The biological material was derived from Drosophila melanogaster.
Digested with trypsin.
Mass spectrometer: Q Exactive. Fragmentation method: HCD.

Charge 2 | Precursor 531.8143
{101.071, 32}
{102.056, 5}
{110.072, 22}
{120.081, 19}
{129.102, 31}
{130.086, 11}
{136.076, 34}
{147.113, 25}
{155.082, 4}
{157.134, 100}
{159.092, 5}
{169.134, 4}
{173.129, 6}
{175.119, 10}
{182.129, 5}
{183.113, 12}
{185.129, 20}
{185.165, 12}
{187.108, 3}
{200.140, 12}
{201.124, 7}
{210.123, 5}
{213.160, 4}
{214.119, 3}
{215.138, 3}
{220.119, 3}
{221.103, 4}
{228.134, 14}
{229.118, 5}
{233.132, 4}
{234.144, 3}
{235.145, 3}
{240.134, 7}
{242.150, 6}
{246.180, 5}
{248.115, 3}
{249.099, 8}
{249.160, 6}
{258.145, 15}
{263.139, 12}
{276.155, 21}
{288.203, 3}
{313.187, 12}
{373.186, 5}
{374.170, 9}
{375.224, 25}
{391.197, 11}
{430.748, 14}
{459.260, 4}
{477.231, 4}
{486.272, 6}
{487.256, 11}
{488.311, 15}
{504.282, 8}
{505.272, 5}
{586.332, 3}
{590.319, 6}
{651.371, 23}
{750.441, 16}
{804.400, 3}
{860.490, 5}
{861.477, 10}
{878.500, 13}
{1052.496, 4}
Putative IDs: {"AIQVYLVEK": "99%"}
Mods: none
Theoretical neutral mass: 1061.6121 Da
Mass error: +1.8 ppm
Share of listed intensity explained: 71%
Taxon: Drosophila melanogaster
Order taken from the database: A1-I2
Interpreted peaks:
immonium Q: 101.071
immonium E: 102.056
y1-H2O: 129.102
y1-NH3: 130.086
immonium Y: 136.076
y1: 147.113
a2: 157.134
b2: 185.129
LV-CO internal: 185.165
QV-CO internal: 200.140
VE-CO internal: 201.124
LV internal: 213.160
QV internal: 228.134
VE internal: 229.118
VY-CO internal: 235.145
IQ internal: 242.150
y2-H2O: 258.145
VY internal: 263.139
y2: 276.155
b3: 313.187
y3: 375.224
QVY internal: 391.197
y7-H2O^2: 430.748
y4: 488.311
IQVY internal: 504.282
y5: 651.371
y6: 750.441
y7-H2O: 860.490
y7-NH3: 861.477
y7: 878.500